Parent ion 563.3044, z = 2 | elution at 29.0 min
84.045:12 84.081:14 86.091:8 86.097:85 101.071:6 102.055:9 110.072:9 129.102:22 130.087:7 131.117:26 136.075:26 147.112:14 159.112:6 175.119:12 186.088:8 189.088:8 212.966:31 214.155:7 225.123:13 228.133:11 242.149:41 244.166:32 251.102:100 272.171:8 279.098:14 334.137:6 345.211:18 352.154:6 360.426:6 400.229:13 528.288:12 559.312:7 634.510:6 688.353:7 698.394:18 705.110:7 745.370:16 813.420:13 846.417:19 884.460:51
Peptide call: LQADGLQGAPR
Probability: 0.99
PTMs: none; Calculated monoisotopic mass: 1124.5938 Da; Mass error: +0.4 ppm; Bond coverage: 7 of 10; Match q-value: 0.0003; Species: Bos taurus; Observed mass: 1124.594 Da; Order taken from the database: L1-Q2, G5-L6, G8-A9
Fragment ions: imm. Q-NH3 (84.05), imm. L/I (86.10), imm. Q (101.07), y1 (175.12), a2 (214.16), b2-NH3 (225.12), b2 (242.15), y2 (272.17), y4 (400.23), y5 (528.29), y7 (698.39), y8 (813.42), y9 (884.46)
Probable co-eluting peptide: DYTGEDVTPK (2+), giving y1 (147.11), y2 (244.17), b2 (279.10), y3 (345.21), y6 (688.35), y7 (745.37), y8 (846.42)

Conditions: This sample is of Bos taurus origin. Experimental condition: strain: German Holstein; material: kidney cortex and medulla; medium: total mixed ration, 15% crude protein. The protease here was trypsin. Note that the instrument was Q Exactive HF.